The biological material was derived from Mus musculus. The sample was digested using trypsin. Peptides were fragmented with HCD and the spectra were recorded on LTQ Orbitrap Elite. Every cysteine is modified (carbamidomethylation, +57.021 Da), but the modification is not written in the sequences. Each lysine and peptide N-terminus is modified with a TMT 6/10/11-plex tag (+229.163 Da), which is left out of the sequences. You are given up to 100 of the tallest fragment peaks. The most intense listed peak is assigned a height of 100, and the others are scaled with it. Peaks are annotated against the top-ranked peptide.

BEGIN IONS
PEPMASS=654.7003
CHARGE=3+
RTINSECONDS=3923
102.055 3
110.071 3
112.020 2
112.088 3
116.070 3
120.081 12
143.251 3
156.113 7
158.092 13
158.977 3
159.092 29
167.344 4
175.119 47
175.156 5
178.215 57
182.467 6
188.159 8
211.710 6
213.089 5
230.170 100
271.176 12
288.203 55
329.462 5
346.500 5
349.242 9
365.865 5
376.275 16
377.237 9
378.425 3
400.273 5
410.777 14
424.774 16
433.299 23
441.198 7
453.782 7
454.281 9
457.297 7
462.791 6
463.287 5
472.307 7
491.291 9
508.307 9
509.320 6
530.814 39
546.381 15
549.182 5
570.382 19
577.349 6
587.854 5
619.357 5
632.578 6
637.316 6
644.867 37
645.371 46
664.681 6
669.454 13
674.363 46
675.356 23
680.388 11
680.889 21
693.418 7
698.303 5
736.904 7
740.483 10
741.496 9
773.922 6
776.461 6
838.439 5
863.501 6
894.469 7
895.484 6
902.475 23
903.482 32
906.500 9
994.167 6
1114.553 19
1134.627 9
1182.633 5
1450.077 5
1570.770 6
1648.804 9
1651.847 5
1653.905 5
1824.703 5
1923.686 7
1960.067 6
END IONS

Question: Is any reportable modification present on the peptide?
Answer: No reportable modification.

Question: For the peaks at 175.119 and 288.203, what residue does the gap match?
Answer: The spacing of 113.084 matches leucine or isoleucine (L/I), whose residue mass is 113.084.

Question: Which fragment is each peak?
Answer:
175.119  y1
288.203  y2
674.363  y5
902.475  y7
1114.553  y9
377.237  b1
424.774  b3^2+
530.814  b5^2+
644.867  b7^2+
680.388  b8^2+
158.092  y1-NH3
271.176  y2-NH3
349.242  a1
463.287  a2
441.198  internal PDID
102.055  imm. E
112.088  imm. R-NH3
120.081  imm. F
159.092  imm. W
230.170  whole tag
645.371  b7^2+ M+1

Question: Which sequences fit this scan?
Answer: FNKPDIDAWELR (99%)